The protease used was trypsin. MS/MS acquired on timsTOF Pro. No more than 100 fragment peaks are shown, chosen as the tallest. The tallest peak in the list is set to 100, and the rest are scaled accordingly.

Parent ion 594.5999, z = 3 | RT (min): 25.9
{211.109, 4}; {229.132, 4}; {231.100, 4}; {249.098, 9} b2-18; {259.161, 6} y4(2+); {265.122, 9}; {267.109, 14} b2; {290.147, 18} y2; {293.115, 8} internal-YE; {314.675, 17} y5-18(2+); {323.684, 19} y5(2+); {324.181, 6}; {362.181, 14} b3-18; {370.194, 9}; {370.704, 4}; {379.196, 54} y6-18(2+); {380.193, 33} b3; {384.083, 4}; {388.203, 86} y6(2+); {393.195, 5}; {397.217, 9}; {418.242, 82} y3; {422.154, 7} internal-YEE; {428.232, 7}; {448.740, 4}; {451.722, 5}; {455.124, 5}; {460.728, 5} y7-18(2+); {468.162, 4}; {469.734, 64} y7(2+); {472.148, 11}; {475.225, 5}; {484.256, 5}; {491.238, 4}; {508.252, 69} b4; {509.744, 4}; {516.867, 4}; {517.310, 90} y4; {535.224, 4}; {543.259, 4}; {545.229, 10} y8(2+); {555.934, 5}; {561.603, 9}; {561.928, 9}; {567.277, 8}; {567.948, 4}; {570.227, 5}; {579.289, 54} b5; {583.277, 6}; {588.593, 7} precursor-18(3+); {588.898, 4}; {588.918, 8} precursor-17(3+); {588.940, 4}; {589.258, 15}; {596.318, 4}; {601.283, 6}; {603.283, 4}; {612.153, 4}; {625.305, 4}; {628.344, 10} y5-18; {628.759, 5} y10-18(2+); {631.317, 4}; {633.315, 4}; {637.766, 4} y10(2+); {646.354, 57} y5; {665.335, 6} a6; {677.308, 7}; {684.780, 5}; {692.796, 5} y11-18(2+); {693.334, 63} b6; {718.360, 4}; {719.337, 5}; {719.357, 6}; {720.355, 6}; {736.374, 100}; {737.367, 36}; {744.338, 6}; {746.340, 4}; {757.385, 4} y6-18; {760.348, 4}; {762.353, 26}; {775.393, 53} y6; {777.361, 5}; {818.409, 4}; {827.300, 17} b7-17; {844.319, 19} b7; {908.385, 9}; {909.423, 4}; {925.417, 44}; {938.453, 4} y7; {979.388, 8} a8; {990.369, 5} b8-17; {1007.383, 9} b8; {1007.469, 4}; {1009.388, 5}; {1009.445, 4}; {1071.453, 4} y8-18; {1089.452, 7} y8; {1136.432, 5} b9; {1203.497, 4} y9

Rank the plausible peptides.
- HELQANC(triox)YEEVKDR - probable